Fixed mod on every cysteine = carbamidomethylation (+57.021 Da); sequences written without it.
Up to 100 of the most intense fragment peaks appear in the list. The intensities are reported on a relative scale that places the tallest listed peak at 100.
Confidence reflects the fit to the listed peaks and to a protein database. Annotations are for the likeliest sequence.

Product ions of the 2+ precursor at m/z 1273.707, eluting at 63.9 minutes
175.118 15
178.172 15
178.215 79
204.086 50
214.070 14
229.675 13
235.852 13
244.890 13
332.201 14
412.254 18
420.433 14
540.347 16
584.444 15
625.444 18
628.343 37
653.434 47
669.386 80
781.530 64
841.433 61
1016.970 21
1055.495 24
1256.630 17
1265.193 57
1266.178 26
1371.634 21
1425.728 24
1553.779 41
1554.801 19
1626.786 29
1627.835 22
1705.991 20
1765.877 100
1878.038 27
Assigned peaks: 175.118 -> y1, 669.386 -> y5, 841.433 -> y7, 1425.728 -> y12, 1765.877 -> y15, 540.347 -> b5, 653.434 -> b6, 781.530 -> b7, 1705.991 -> b15, 1878.038 -> b17, 625.444 -> a6, 1265.193 -> parent-NH3(2+), 412.254 -> int IANL
Best candidate: KIANLLKPDKEIVQDGDHMIIR
Confidence: 90%
PTMs: none
Monoisotopic mass: 2545.4050 Da
Share of listed intensity explained: 52%
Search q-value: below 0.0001
Taxon: Homo sapiens
Order not shown by the fragments: K1-L5, P8-K10, E11-D15, G16-D17, H18-I21

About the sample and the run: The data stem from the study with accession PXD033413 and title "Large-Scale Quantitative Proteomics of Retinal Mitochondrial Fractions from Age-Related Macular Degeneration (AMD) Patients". Source species: Homo sapiens. Sample conditions: material: retinal pigment epithelium, organelle-enriched fraction; clinical group: early AMD (Minnesota Grading System stage 2). Enzymatic digestion was performed using trypsin. What were the spectra measured on? Orbitrap Fusion Lumos.